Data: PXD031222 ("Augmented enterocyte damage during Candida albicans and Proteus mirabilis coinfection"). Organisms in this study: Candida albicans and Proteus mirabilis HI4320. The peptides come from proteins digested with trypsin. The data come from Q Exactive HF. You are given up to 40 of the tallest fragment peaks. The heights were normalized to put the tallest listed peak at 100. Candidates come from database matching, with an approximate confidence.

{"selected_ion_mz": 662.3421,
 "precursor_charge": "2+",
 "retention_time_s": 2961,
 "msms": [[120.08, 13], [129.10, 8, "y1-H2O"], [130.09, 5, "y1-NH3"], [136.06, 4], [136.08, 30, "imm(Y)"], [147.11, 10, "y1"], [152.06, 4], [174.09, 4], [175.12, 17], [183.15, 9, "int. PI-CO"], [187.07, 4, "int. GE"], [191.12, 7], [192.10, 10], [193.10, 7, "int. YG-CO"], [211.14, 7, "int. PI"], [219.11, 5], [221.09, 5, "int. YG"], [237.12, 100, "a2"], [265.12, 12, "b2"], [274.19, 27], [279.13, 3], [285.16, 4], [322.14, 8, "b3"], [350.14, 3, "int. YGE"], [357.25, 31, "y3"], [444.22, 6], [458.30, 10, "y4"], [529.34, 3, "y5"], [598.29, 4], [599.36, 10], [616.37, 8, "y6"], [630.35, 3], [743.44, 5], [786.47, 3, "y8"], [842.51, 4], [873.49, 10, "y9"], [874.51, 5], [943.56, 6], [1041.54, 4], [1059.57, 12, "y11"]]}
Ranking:
1) TYGESGLSATPIK: high, 99%
Mods: none | Calculated mass: 1322.6718 Da | Precursor mass error: -1.6 ppm | Protein match: Glutamate synthase [NADPH] large chain (gltB, B4EXM7) | Protein positions: 1254-1266 | Precursor neutral mass: 1322.670 Da